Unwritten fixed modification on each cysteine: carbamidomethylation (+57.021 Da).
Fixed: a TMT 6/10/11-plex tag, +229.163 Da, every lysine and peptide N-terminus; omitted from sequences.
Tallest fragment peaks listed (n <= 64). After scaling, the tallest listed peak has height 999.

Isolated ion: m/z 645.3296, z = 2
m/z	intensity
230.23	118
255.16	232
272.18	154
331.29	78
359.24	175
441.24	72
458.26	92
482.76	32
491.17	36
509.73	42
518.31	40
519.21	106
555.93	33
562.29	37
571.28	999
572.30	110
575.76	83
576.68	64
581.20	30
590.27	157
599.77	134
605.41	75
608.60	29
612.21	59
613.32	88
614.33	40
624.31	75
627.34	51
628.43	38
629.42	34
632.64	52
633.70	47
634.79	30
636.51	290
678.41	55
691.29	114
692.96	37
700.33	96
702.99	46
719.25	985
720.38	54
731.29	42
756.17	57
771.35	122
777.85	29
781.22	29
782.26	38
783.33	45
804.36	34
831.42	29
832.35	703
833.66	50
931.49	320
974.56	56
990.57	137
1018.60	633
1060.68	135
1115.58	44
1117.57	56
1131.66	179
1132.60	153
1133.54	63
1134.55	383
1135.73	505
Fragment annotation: 571.28 y4+, 719.25 b4+, 832.35 b5+, 1018.60 b6+, 931.49 y7+, 636.51 precursor-H2O++, 255.16 y2-NH3+, 359.24 b1+, 590.27 b3+, 272.18 y2+, 771.35 y6+, 691.29 a4+, 519.21 b2+, 700.33 y5+, 458.26 y3+, 331.29 a1+, 441.24 y3-NH3+, 720.38 b4+ isotope, 1115.58 b7+, 562.29 a3+, 491.17 a2+, 804.36 a5+
Rank 1: ECAELWPR
Est. probability: 99%
Modifications: only the fixed ones; Calculated mass: 1288.6437 Da; Error: +0.7 ppm; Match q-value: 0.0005; Protein's organism: Paratrimastix pyriformis; Neutral mass: 1288.645 Da; Residues the ladder does not order: none

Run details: Origin (species): Paratrimastix pyriformis. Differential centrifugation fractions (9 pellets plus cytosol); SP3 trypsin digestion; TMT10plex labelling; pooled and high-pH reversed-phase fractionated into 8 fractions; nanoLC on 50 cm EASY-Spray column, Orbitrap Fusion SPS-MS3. Conditions of this sample: material: cells; tmt channels: differential centrifugation subcellular fractions (LOPIT). Digest: trypsin. The instrument in this experiment was Orbitrap Fusion; ions were fragmented by CID. MS2 resolution: low (0.5 m/z tolerance).